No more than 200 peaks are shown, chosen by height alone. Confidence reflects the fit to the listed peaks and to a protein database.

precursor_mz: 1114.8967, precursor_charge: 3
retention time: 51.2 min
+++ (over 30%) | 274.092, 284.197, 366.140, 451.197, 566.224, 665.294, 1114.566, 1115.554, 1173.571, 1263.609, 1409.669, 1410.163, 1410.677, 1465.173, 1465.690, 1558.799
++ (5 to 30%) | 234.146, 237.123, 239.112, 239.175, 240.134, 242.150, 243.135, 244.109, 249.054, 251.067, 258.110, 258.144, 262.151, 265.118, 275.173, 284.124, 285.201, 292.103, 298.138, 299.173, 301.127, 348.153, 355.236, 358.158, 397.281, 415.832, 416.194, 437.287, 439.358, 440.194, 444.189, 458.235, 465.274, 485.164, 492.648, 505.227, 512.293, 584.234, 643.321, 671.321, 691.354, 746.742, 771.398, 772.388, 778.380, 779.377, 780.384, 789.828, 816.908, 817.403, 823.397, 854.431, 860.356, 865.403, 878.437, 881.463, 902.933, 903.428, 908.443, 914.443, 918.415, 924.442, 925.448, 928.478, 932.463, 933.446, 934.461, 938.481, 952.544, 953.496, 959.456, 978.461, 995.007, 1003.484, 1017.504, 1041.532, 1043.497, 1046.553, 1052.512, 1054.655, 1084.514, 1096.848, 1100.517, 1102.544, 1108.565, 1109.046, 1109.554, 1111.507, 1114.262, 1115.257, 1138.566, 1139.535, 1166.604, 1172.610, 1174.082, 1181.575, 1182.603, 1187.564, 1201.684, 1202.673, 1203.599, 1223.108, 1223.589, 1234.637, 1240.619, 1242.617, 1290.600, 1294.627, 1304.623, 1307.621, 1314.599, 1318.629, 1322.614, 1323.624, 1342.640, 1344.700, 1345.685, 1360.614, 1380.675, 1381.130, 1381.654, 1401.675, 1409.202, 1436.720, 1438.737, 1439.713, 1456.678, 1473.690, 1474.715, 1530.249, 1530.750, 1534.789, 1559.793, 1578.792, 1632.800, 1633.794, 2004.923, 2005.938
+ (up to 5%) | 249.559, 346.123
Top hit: AVILQGSNDVELVAEGN[+0.9840]SRFTYTVLVDGC[+57.0215]SK [good, 90%]
Mass error: +7.0 ppm | Share of listed intensity explained: 41% | Bond coverage: 16 of 30 | Taxon: Homo sapiens | Residues the ladder does not order: A1-I3, G6-D9, A14-E15, G16-N17, S18-F20, T21-V24, G28-C29, S30-K31
Ion assignments: 234.146 -> y_2; 451.197 -> y_4; 566.224 -> y_5; 665.294 -> y_6; 778.380 -> y_7; 1242.617 -> y_11; 1632.800 -> y_14; 816.908 -> y_14++; 902.933 -> y_16++; 2004.923 -> y_18; 1052.512 -> y_19++; 1109.046 -> y_20++; 1173.571 -> y_21++; 1223.108 -> y_22++; 1409.669 -> y_26++; 1473.690 -> y_27++; 1530.249 -> y_28++; 284.197 -> b_3; 397.281 -> b_4; 1043.497 -> y_19-H2O++; 1465.173 -> y_27-NH3++; 1108.565 -> b_11-H2O; 1109.554 -> b_11-NH3; 1578.792 -> b_16-NH3; 237.123 -> TY-CO internal; 242.150 -> LQ internal; 243.135 -> EL internal; 258.110 -> AEG internal; 265.118 -> TY internal; 299.173 -> LQG internal; 355.236 -> ILQ internal; 285.201 -> b_3 isotope; 779.377 -> y_7 isotope; 817.403 -> y_14++ isotope; 903.428 -> y_16++ isotope; 1174.082 -> y_21++ isotope; 1410.163 -> y_26++ isotope; 1410.677 -> y_26++ 2nd isotope; 1530.750 -> y_28++ isotope; 1633.794 -> y_14 isotope; 2005.938 -> y_18 isotope

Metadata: Organism of origin: Homo sapiens. Sample conditions: strain: primary adipose-derived stem cells; medium: StemPro E8 serum- and albumin-free medium; time: 24 h preconditioning; method: nanoUPLC C18 reversed phase, Q Exactive Plus, positive mode, label-free. Protease for the digest: trypsin. Fragmentation method: HCD.